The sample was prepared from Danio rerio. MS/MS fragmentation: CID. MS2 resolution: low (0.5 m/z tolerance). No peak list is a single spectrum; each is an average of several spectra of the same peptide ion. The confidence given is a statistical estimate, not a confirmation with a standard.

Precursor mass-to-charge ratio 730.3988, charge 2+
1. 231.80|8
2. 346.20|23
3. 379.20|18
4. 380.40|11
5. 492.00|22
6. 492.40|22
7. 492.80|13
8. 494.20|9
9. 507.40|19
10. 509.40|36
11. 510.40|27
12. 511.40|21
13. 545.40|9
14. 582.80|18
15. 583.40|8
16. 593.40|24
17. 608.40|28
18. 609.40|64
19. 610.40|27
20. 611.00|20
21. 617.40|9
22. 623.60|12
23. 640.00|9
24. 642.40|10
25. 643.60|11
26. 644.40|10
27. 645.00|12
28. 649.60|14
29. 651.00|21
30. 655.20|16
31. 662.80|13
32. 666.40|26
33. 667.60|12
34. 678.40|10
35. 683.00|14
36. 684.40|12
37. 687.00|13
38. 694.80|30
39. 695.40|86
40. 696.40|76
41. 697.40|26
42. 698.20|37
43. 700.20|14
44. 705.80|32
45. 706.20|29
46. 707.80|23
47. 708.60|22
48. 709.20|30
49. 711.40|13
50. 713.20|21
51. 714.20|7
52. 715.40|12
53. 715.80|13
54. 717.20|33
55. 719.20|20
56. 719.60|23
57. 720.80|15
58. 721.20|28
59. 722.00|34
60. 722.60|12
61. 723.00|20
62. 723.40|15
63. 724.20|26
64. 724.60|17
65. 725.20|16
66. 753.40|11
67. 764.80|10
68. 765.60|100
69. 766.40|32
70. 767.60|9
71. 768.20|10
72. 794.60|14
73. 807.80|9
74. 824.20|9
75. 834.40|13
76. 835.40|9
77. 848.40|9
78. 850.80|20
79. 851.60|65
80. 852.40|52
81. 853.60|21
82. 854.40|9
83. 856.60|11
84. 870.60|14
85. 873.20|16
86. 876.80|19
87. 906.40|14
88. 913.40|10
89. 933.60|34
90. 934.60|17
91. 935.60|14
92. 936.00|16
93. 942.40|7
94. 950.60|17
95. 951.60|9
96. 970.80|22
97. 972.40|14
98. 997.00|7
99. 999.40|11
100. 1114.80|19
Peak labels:
- y3, 346.20
- y4, 509.40
- y5, 608.40
- y6, 695.40
- y7, 794.60
- y8, 851.60
- y9, 950.60
- b6, 609.40
- b7, 666.40
- b8, 765.60
- b11, 1114.80
- b4-H2O, 379.20
- b5-H2O, 492.40
- b10-H2O or y9-NH3, 933.60
- b6 isotope, 610.40
- b7 isotope, 667.60
- b8 isotope, 766.40
Rank 1: Q[-17.0265]ALTLVGVSVYNGR
ID confidence: 0.99
Could also be: nothing close
Modified residues: cyclisation to pyroglutamate on Q1
Theoretical neutral mass: 1458.7831 Da
Bonds covered: 7 of 13
Order not shown by the fragments: Q1-L5, N12-R14